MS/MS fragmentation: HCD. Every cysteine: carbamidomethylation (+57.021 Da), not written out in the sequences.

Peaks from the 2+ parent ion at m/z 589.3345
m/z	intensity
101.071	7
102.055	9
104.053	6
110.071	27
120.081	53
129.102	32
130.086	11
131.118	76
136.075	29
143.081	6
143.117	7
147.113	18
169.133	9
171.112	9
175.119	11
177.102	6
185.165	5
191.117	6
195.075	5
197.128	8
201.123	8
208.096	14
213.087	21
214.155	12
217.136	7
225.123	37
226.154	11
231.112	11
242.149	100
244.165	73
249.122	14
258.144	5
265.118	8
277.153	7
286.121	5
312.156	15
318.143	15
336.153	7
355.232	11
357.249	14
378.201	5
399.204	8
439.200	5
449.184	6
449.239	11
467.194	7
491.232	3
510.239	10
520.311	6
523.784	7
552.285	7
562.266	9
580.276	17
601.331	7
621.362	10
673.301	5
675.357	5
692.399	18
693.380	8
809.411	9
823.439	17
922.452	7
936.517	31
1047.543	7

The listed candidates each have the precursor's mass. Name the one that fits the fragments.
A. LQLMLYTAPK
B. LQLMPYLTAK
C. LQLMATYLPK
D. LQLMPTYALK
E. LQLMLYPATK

(C)

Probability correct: 0.99
Peak assignments:
y1	147.113
y2	244.165
y3	357.249
y4	520.311
y5	621.362
y6	692.399
y7	823.439
y8	936.517
b2	242.149
b3	355.232
y1-H2O	129.102
y1-NH3	130.086
y2-H2O	226.154
y9-NH3	1047.543
y9-H2O(2+)	523.784
b2-NH3	225.123
a2	214.155
internal TY	265.118
internal YL	277.153
internal ATY-H2O	318.143
internal ATY	336.153
internal TYL	378.201
internal ATYL	449.239
internal MATY	467.194
immonium Q	101.071
immonium M	104.053
immonium Y	136.075